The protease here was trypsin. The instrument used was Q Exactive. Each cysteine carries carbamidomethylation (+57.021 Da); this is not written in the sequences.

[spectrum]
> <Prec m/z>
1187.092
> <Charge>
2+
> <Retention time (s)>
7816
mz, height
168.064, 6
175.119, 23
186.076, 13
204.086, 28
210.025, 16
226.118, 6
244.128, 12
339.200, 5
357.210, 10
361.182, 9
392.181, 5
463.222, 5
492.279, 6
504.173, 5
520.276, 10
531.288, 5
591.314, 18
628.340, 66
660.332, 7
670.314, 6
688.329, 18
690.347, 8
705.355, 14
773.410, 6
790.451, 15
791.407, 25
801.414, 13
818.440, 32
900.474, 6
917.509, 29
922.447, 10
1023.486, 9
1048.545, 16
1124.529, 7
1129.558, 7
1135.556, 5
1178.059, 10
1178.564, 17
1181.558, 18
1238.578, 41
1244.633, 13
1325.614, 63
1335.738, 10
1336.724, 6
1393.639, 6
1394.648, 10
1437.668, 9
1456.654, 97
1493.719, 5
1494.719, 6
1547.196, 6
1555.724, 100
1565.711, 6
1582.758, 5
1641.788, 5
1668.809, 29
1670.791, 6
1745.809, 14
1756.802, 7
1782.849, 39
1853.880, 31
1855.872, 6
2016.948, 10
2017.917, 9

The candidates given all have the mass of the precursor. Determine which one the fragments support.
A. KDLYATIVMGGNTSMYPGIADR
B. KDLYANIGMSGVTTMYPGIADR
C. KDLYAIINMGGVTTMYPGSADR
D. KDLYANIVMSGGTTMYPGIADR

(D)
b and y ions with a match: 15 for A, 21 for B, 9 for C and 27 for D.

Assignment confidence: high, 90%
Peaks accounted for:
m/z 175.119: y1
m/z 226.118: b2-H2O
m/z 244.128: b2
m/z 339.200: b3-H2O
m/z 357.210: b3
m/z 361.182: y3
m/z 392.181: internal DLY
m/z 463.222: internal DLYA
m/z 492.279: a4
m/z 520.276: b4
m/z 531.288: y5
m/z 591.314: b5
m/z 628.340: y6
m/z 688.329: b6-NH3
m/z 705.355: b6
m/z 791.407: y7
m/z 801.414: b7-NH3
m/z 818.440: b7
m/z 900.474: b8-NH3
m/z 917.509: b8
m/z 922.447: y8
m/z 1023.486: y9
m/z 1048.545: b9
m/z 1124.529: y10
m/z 1178.564: prec-NH3^2
m/z 1181.558: y11
m/z 1238.578: y12
m/z 1325.614: y13
m/z 1456.654: y14
m/z 1555.724: y15
m/z 1582.758: b15
m/z 1668.809: y16
m/z 1745.809: b16
m/z 1782.849: y17
m/z 1853.880: y18
m/z 2016.948: y19